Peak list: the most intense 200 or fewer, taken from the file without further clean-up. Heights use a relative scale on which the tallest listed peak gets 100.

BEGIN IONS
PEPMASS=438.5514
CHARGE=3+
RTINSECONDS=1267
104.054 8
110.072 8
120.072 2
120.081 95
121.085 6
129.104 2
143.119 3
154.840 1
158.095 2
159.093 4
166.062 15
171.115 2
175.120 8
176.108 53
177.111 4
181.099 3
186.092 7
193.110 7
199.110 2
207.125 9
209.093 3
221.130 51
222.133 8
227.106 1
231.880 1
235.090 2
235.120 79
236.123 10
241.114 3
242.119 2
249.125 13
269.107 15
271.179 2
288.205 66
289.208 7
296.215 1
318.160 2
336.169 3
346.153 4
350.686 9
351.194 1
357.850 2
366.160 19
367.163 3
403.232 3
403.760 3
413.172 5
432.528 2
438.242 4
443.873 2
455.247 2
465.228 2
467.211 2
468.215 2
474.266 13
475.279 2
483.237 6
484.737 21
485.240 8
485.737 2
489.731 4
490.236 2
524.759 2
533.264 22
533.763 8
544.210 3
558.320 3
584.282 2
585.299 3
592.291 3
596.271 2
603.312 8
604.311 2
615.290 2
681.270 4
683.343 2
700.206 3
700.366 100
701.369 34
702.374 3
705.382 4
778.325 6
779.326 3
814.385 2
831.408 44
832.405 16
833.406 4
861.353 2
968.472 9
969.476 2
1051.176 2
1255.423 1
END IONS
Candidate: FTPHMPEADLR - almost certain
PTMs: none; Formula: C58H88N16O17S; Calculated mass: 1312.6234 Da; Share of listed intensity explained: 81%; Neutral mass: 1312.632 Da
Ion assignments:
  175.120 y(1)
  288.205 y(2)
  403.232 y(3)
  474.266 y(4)
  603.312 y(5)
  700.366 y(6)
  350.686 y(6)^2
  831.408 y(7)
  968.472 y(8)
  484.737 y(8)^2
  533.264 y(9)^2
  249.125 b(2)
  483.237 b(4)
  158.095 y(1)-17
  271.179 y(2)-17
  585.299 y(5)-18
  683.343 y(6)-17
  814.385 y(7)-17
  465.228 b(4)-18
  596.271 b(5)-18
  221.130 a(2)
  171.115 TP-28 internal
  181.099 TP-18 internal
  199.110 TP internal
  207.125 PH-28 internal
  209.093 PE-18 internal
  227.106 PE internal
  235.120 PH internal
  241.114 HM-28 internal
  269.107 HM internal
  318.160 TPH-18 internal
  336.169 TPH internal
  366.160 PHM internal
  413.172 PEAD internal
  467.211 TPHM internal
  104.054 Imm-M
  110.072 Imm-H
  120.081 Imm-F
  121.085 Imm-F isotope
  222.133 a(2) isotope
  236.123 PH internal isotope
  289.208 y(2) isotope
  367.163 PHM internal isotope
  485.240 y(8)^2 isotope
  485.737 y(8)^2 2nd isotope
  533.763 y(9)^2 isotope
  604.311 y(5) isotope
  701.369 y(6) isotope
  702.374 y(6) 2nd isotope
  832.405 y(7) isotope
  833.406 y(7) 2nd isotope
  969.476 y(8) isotope

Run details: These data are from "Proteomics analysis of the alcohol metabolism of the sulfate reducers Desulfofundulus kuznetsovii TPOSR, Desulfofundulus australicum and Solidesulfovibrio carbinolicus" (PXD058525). Sample conditions: material: cells; genotype: wild type; treatment: electron donor: ethanol; dose: 20 mM; medium: sulfate basal medium with cobalt and vitamin B12; time: mid-exponential phase. Peptides were produced with trypsin as the protease. Spectra were acquired by HCD fragmentation; the instrument was Orbitrap Exploris 480.